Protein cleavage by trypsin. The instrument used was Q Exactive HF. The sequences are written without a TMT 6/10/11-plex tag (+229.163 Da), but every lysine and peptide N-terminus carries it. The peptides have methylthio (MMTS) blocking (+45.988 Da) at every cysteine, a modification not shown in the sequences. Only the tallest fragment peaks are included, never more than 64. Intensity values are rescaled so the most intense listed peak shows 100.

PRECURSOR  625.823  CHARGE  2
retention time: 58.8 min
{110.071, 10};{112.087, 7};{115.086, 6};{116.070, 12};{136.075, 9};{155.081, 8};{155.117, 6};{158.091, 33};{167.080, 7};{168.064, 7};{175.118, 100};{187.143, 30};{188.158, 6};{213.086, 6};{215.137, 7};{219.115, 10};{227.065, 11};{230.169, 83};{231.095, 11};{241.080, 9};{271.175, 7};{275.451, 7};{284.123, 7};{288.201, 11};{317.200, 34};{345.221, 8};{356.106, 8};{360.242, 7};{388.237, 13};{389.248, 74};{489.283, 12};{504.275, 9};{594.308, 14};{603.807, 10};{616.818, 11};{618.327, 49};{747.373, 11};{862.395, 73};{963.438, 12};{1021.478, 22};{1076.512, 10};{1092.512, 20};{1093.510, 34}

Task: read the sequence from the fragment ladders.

Precursor: m/z 625.823; charge: 2+; neutral mass: 1249.631 Da.

y series | from C-terminus | start H2O + H+ (19.018):
y1 175.118: +156.100 = R
y2 288.201: +113.083 = L/I
y3 389.248: +101.047 = T
y4 504.275: +115.027 = D
Remaining mass between the last y ion and MH+: 746.36 = a gap (residues unknown)

We read the b series from the N-terminus, starting from a proton (1.007):
b1 317.200: +316.193 = S with the terminal +229.16
b2 388.237: +71.037 = A
b3 489.283: +101.046 = T
b4 618.327: +129.044 = E
b5 747.373: +129.046 = E
b6 862.395: +115.022 = D
b7 963.438: +101.043 = T
b8 1076.512: +113.074 = L/I
Difference between MH+ less water and the last b ion: 156.12 = R

The assignment is SATEEDTIR, and calculation gives its mass as 1249.635 Da. Note that the steps do not separate L from I.

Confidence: 99%
Fragment assignments: 112.087 R-NH3 immonium, 158.091 y(1)-NH3, 175.118 y(1), 187.143 int TI-CO, 213.086 int TE-H2O, 215.137 int TI, 230.169 intact tag, 231.095 int TE, 271.175 y(2)-NH3, 288.201 y(2), 317.200 b(1), 360.242 a(2), 388.237 b(2), 389.248 y(3), 489.283 b(3), 504.275 y(4), 616.818 precursor-H2O(2+), 618.327 b(4), 747.373 b(5), 862.395 b(6), 963.438 b(7), 1076.512 b(8)